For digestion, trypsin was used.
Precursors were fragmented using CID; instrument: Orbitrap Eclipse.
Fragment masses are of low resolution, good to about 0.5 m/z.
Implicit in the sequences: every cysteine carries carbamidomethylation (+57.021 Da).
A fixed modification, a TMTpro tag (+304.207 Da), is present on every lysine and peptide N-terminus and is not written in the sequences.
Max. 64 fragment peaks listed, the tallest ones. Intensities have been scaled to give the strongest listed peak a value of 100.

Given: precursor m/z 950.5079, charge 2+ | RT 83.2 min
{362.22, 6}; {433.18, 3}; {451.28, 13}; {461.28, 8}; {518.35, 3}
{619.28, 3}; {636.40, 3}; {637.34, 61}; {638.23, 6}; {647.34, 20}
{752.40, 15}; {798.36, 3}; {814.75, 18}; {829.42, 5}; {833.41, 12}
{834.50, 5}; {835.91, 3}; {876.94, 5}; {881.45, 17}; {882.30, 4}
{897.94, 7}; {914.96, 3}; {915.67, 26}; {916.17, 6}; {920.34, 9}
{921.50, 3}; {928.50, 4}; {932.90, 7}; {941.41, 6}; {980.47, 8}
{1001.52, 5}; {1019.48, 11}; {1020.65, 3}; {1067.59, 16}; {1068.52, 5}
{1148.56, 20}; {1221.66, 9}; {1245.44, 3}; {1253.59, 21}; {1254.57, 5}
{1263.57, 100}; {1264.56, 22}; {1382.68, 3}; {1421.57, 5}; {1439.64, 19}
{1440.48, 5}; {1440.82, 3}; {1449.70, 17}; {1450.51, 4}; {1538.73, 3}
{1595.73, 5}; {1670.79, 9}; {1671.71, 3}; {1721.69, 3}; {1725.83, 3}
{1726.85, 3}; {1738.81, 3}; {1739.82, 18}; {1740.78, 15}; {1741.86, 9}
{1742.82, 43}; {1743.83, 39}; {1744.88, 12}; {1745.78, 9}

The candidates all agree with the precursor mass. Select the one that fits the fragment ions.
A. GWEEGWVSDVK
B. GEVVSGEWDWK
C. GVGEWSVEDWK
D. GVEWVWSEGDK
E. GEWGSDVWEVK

The peptide is GVGEWSVEDWK (C). b and y ions matched to peaks: 6 for A, 10 for B, 20 for C, 8 for D and 5 for E.

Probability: 99%
Ions assigned:
  451.28 y1+ +K
  637.34 y2+ +W
  752.40 y3+ +D
  881.45 y4+ +E
  980.47 y5+ +V
  1067.59 y6+ +S
  1253.59 y7+ +W
  1382.68 y8+ +E
  1439.64 y9+ +G
  1538.73 y10+ +V
  362.22 b1+ +G
  461.28 b2+ +V
  518.35 b3+ +G
  647.34 b4+ +E
  833.41 b5+ +W
  920.34 b6+ +S
  1019.48 b7+ +V
  1148.56 b8+ +E
  1263.57 b9+ +D
  1449.70 b10+ +W
  1001.52 b7-H2O+
  1245.44 b9-H2O+
  941.41 p-H2O++
  638.23 y2+ isotope
  834.50 b5+ isotope
  882.30 y4+ isotope
  921.50 b6+ isotope
  1020.65 b7+ isotope
  1068.52 y6+ isotope
  1254.57 y7+ isotope
  1264.56 b9+ isotope
  1440.48 y9+ isotope
  1450.51 b10+ isotope